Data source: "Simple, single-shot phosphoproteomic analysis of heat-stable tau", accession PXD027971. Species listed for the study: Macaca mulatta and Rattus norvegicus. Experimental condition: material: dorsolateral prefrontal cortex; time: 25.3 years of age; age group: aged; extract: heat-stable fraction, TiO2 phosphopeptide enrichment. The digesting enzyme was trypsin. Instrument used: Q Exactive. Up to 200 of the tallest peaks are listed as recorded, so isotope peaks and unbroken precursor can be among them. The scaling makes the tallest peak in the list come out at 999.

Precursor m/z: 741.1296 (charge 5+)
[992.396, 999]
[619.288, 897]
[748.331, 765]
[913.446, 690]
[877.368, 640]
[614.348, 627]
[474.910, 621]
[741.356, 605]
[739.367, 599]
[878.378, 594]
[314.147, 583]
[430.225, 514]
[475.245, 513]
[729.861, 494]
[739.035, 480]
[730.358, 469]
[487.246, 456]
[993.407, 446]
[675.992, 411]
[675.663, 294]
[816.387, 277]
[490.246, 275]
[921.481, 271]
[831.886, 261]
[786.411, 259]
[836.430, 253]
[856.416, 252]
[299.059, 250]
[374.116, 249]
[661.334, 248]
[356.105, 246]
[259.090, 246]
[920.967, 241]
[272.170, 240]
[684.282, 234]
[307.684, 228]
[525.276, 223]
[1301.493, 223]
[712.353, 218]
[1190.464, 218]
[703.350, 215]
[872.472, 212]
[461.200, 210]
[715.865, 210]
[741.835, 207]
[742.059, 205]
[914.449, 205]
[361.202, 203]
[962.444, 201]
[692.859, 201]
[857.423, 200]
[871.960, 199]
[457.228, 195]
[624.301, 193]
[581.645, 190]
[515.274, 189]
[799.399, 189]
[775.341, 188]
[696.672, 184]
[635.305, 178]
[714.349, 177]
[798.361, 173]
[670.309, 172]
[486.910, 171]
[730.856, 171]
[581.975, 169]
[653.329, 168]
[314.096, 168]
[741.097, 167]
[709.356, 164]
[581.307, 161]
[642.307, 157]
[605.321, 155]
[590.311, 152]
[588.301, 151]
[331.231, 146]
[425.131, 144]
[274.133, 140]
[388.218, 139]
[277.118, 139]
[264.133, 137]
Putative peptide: LKC[Carbamidomethyl]GSGPVHISGQHLVAVEEDAES[Phospho]EDEEEEDVK (confidence 90%)
Monoisotopic mass: 3700.6088 Da
Mass error: +0.8 ppm
Measured neutral mass: 3700.612 Da
Residues whose order the peaks leave open: L1-V8, H9-I10, S11-Q13, V16-A17, V18-E25, D31-K33
Identified fragments: 361.202 [y3], 490.246 [y4], 619.288 [y5], 748.331 [y6], 877.368 [y7], 992.396 [y8], 799.399 [b8], 525.276 [b10++], 661.334 [b13++], 729.861 [b14++], 486.910 [b14+++], 786.411 [b15++], 581.307 [b17+++], 1190.464 [y10-H3PO4], 588.301 [b12-H2O++], 356.105 [internal EED-H2O], 374.116 [internal EED], 581.645 [b17+++ 13C], 581.975 [b17+++ 13C2], 730.358 [b14++ 13C], 730.856 [b14++ 13C2], 878.378 [y7 13C], 993.407 [y8 13C]